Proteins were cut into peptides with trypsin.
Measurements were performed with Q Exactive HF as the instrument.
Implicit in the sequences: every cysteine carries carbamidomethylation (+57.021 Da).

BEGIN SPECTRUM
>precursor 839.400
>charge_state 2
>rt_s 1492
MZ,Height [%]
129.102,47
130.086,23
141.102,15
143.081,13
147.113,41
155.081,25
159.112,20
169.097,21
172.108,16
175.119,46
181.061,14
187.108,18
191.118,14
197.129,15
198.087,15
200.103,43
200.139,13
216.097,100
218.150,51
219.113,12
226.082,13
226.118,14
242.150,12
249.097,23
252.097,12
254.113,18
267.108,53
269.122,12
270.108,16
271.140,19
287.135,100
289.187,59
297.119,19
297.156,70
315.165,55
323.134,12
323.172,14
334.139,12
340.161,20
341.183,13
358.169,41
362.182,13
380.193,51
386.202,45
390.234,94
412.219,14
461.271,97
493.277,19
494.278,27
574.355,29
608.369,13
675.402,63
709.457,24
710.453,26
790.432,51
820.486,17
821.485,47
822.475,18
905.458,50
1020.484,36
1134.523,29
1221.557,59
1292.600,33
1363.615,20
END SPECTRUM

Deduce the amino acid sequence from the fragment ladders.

Precursor m/z 839.400, charge 2+, neutral mass 1676.785 Da.

Take water plus a proton (19.018) as the start and read the y series from the C-terminus:
y1 147.113: +128.095 = K
y2 218.150: +71.037 = A
y3 289.187: +71.037 = A
y4 390.234: +101.047 = T
y5 461.271: +71.037 = A
y6 574.355: +113.084 = L/I
y7 675.402: +101.047 = T
y8 790.432: +115.030 = D
y9 905.458: +115.026 = a mass that would fit D
y10 1020.484: +115.026 = D
y11 1134.523: +114.039 = N
y12 1221.557: +87.034 = S
y13 1292.600: +71.043 = A
Remaining mass between the last y ion and MH+: 385.19 = residues left unassigned

In the b series, reading runs from the N-terminus and begins at a proton (1.007):
b2 187.108: +186.101 = a gap that could be S + V
b3 315.165: +128.057 = Q
b4 386.202: +71.037 = A

The steps fix [gap 186.101]QAASND[gap 115.026]DTLATAAK, where a mass stands for residues that they leave open. L = Leu or Ile.

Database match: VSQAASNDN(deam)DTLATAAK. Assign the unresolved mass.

Gap 186.101 -> VS (186.100)
Gap 115.026 -> N(deam) (115.027)
Whole peptide: calculated 1676.785 Da, measured 1676.785.

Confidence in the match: confident
Assigned peaks:
129.102 → y1-H2O
130.086 → y1-NH3
143.081 → int AA
147.113 → y1
159.112 → a2
169.097 → b2-H2O
172.108 → int QA-CO
187.108 → b2
198.087 → int SQ-H2O
200.103 → int QA
200.139 → y2-H2O
216.097 → int SQ
218.150 → y2
269.122 → int SQA-H2O
271.140 → int QAA
287.135 → int SQA
289.187 → y3
297.156 → b3-H2O
315.165 → b3
358.169 → int SQAA
386.202 → b4
390.234 → y4
461.271 → y5
574.355 → y6
675.402 → y7
790.432 → y8
905.458 → y9
1020.484 → y10
1134.523 → y11
1221.557 → y12
1292.600 → y13